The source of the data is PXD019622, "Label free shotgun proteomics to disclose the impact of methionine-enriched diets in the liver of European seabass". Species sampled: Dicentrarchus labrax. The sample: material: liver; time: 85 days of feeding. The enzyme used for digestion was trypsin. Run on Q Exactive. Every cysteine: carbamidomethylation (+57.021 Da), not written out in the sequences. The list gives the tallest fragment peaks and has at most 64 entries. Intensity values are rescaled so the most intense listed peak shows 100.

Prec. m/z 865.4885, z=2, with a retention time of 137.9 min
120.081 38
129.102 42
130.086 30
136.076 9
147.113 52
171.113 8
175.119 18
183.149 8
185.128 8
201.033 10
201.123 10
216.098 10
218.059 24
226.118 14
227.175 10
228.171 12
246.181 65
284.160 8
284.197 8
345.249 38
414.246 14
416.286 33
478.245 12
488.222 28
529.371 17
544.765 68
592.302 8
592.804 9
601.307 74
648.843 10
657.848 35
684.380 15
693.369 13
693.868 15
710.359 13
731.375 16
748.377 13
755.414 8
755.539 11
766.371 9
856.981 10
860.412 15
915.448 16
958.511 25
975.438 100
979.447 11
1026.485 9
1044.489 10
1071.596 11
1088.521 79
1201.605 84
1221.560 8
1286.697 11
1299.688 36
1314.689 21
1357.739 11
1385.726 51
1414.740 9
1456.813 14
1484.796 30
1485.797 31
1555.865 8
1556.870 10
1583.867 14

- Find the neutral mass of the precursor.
  1728.962 Da, i.e. (m/z − 1.00728) × 2.

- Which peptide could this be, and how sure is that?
  * RETSGSLEDLLLAVVK, very high, 99%

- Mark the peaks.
  975.44 b9+, 1201.61 b11+, 1088.52 b10+, 601.31 b11++, 544.77 b10++, 246.18 y2+, 147.11 y1+, 1385.73 b13+, 129.10 y1-H2O+, 345.25 y3+, 657.85 b12++, 416.29 y4+, 1485.80 b14+ 13C, 1484.80 b14+, 130.09 y1-NH3+, 488.22 b9++, 1314.69 b12+, 529.37 y5+, 731.38 b7+, 693.87 b13++ 13C, 860.41 b8+, 1583.87 b15+, 693.37 b13++, 228.17 y2-H2O+, 1286.70 a12+, 755.54 y7+, 1357.74 a13+, 201.12 int(SL), 227.18 int(LL), 856.98 p-NH3++, 648.84 b12-H2O++, 1556.87 y15-H2O+ 13C, 592.80 b11-H2O++ 13C, 185.13 int(LA), 592.30 b11-H2O++, 1555.87 y15-H2O+, 171.11 int(AV), 284.20 int(LAV)

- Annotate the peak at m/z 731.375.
  m/z 731.375 is identified as b7+, representing the first 7 residues (RETSGSL), charge 1+.